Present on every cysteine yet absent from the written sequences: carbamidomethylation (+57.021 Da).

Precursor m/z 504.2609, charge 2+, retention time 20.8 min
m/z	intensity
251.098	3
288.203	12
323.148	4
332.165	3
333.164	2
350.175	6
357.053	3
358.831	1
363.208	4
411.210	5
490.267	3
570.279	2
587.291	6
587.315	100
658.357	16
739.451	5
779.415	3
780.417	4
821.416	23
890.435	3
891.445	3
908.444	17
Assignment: VSYAPSDLR
Confidence in the match: almost certain
Also possible: none
Modifications: none
Calculated monoisotopic mass: 1006.5084 Da
Explained intensity: 87%
Backbone bonds with an ion: 6 of 8
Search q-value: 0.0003
Protein: Mitochondrial NADH:ubiquinone oxidoreductase 19 kDa subunit (CHLRE_09g416150v5, Q6QAY3)
Position in protein: 75-83
Organism: Chlamydomonas reinhardtii
Order taken from the database: S6-D7, L8-R9
Identified fragments:
- y2+, 288.20
- y4+, 490.27
- y5+, 587.32
- y6+, 658.36
- y7+, 821.42
- y7++, 411.21
- y8+, 908.44
- b3+, 350.18
- y5-NH3+, 570.28
- y8-H2O+, 890.44
- b3-H2O+, 332.17
- b6-H2O+, 587.29
- y8-H2O+ isotope, 891.45

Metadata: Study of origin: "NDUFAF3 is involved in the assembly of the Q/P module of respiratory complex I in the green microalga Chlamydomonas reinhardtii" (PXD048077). The sample originates from Chlamydomonas reinhardtii. The study asks how mitochondrial complex I, including the ferredoxin bridge and carbonic anhydrase domain, is assembled in Chlamydomonas reinhardtii, focusing on the assembly factor NDUFAF3. Mitochondria from a strain with C-terminally 3xFLAG-tagged NDUFAF3 were used for anti-FLAG immunoprecipitations, compared with wild-type mitochondria. Protein G immunoprecipitations with or without TYKY antibodies were also run, and interacting proteins were identified by mass spectrometry. Experimental condition: material: purified mitochondria; extract: immunoprecipitation eluate. The digest was prepared with trypsin. Instrument used: Q Exactive.